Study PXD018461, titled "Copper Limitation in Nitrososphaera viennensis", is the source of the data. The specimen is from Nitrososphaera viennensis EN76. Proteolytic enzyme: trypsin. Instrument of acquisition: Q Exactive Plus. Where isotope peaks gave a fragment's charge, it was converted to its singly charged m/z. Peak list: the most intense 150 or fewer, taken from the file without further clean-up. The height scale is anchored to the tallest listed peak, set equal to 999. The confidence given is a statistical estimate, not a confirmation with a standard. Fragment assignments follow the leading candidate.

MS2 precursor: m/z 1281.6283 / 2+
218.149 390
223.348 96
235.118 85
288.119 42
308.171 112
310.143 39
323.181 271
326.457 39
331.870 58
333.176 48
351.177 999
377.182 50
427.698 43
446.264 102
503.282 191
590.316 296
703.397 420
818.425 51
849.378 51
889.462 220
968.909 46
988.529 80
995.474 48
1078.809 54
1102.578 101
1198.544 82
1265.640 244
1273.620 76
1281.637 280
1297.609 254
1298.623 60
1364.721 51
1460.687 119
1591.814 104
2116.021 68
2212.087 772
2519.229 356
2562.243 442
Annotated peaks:
218.149	y2 +AK
333.176	y3 +D
446.264	y4 +L
503.282	y5 +G
590.316	y6 +S
703.397	y7 +L
818.425	y8 +D
889.462	y9 +A
988.529	y10 +V
1102.578	y11 +N
1265.640	y12 +Y
1364.721	y13 +V
1591.814	y15 +NI
2212.087	y21
351.177	b3 +[Carbamyl]-GLH
1198.544	b11
1297.609	b12 +V
1460.687	b13 +Y
323.181	a3
2562.243	precursor
235.118	internal-HP
377.182	internal-VYN
1298.623	b12 isotope
Candidate: [Carbamyl]-GLHPSGYTDNIVYNVADLSGLDAK 0.85
Mods: carbamylation on the N-terminus | Theoretical neutral mass: 2561.2398 Da | Precursor error: +0.9 ppm | Cleavages seen: 14 of 23 | Protein match: Large ribosomal subunit protein eL32 (rpl32e, A0A060HFU5) | Protein positions: 69-92 | Neutral mass: 2561.242 Da | Stretches of unproven order: G1-H3, P4-D9, N10-I11, A23-K24